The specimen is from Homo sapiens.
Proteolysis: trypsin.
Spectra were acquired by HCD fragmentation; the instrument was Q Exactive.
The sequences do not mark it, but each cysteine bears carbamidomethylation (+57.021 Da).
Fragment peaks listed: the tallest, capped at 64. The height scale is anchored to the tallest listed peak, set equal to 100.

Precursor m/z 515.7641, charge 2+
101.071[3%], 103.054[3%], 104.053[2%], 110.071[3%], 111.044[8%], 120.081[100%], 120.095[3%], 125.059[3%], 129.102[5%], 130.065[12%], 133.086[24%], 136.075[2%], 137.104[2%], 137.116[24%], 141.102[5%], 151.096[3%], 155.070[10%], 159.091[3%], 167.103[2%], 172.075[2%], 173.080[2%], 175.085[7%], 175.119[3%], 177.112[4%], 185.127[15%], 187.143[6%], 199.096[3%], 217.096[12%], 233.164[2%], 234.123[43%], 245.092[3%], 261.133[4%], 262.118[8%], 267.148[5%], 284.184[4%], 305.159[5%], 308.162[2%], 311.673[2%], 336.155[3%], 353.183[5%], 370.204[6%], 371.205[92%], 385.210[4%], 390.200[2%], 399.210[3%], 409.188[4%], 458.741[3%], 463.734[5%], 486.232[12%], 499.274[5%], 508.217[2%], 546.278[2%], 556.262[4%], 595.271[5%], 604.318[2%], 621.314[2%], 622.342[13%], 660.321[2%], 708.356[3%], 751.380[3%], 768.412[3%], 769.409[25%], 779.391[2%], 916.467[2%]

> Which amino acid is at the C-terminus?
R, that is, arginine.

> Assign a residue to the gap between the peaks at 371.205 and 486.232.
Here the gap is 115.027, a match for aspartate (D) with its residue mass of 115.027.

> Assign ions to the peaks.
120.081 (F immonium), 159.091 (W immonium), 185.127 (y1), 234.123 (a2), 245.092 (b2-17), 262.118 (b2), 284.184 (internal FK[Label:13C(6)15N(2)]), 311.673 (y4^2), 371.205 (y2), 385.210 (y5^2), 399.210 (internal FK[Label:13C(6)15N(2)]D), 409.188 (b3), 458.741 (y6^2), 486.232 (y3), 546.278 (internal FFK[Label:13C(6)15N(2)]D), 622.342 (y4), 660.321 (b5), 769.409 (y5)

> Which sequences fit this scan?
NFFK[Label:13C(6)15N(2)]DWR[Label:13C(6)15N(4)]
P(correct): 99%